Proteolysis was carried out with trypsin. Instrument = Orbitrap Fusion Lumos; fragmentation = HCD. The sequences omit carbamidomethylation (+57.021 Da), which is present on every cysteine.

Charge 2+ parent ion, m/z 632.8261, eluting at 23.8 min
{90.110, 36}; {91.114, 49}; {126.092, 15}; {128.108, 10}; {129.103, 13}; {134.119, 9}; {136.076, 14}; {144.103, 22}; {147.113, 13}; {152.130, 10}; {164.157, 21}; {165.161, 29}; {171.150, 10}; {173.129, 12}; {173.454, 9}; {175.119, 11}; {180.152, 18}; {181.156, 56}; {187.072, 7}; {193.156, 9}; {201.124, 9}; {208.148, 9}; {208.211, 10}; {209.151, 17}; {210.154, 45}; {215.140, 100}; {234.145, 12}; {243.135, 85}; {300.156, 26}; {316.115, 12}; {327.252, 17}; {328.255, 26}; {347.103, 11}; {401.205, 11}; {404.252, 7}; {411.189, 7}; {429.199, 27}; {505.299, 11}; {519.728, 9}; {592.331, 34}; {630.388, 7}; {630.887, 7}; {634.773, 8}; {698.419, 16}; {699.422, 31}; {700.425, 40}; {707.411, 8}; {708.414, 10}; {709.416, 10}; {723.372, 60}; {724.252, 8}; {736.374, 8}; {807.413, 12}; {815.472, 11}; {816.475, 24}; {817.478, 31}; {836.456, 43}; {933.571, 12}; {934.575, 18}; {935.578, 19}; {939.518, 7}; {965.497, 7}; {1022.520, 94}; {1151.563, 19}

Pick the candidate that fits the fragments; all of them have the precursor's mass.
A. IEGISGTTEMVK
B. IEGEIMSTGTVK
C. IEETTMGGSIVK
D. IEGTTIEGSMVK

B

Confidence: 0.99
Matched peaks: y_1-H2O 129.10, y_1 147.11, a_2 215.14, b_2 243.14, b_3 300.16, internal-EGE 316.12, a_4 401.21, y_4 404.25, b_4-H2O 411.19, b_4 429.20, y_5 505.30, y_6 592.33, y_7 723.37, y_8 836.46, y_9 965.50, y_10 1022.52, y_11 1151.56